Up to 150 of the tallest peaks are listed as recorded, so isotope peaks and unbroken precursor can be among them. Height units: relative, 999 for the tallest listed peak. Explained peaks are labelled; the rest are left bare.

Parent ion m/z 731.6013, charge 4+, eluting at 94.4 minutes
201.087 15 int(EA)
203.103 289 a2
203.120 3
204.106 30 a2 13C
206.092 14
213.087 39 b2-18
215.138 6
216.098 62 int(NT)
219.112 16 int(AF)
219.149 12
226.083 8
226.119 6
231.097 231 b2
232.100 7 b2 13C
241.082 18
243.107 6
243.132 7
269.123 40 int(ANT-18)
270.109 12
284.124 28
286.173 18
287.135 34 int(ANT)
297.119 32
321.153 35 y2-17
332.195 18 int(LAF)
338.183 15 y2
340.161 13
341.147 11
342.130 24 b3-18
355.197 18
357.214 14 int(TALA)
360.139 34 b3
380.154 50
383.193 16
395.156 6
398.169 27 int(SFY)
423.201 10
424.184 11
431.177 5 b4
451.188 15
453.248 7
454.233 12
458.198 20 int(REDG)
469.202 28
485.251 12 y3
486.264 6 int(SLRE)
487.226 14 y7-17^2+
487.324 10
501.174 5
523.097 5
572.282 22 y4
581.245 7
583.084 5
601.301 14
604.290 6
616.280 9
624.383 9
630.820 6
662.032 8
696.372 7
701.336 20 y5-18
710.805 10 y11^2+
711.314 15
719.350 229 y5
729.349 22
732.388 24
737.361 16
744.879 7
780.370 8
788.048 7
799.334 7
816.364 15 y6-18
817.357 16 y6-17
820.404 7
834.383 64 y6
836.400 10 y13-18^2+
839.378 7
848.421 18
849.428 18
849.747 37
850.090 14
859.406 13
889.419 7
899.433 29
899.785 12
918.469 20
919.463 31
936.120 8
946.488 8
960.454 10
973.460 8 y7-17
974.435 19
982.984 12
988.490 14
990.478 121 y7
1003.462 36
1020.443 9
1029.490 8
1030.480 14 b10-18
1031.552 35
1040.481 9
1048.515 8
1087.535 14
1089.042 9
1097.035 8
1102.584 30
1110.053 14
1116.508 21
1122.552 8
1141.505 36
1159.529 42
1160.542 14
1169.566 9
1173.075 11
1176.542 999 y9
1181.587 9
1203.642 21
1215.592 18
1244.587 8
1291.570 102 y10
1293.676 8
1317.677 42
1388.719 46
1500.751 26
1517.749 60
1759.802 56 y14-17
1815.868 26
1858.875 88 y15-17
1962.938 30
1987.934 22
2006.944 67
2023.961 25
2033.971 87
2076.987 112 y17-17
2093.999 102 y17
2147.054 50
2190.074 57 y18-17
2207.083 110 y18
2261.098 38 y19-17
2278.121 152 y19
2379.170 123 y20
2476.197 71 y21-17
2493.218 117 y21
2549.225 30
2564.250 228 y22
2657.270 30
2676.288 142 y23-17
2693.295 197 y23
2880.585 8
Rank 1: TEEANTALAFVSLREDGERDFSFYR
Confidence: 99%
Runners-up: none
PTMs: none | Calculated mass: 2922.3784 Da | Mass error: -0.8 ppm | Matched intensity: 70% | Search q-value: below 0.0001 | Protein match: PfkB carbohydrate kinase family protein (BG04_3460, A0A0B6AK37) | Taxon: Priestia megaterium | Residues the ladder does not order: T1-E2, A9-R14, G17-E18, Y24-R25

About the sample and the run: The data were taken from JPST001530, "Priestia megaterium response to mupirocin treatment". The sample comes from Priestia megaterium NBRC 15308 = ATCC 14581. The sample: strain: NBRC 15308 (ATCC 14581). Protease used: trypsin. Spectra were acquired on Q Exactive.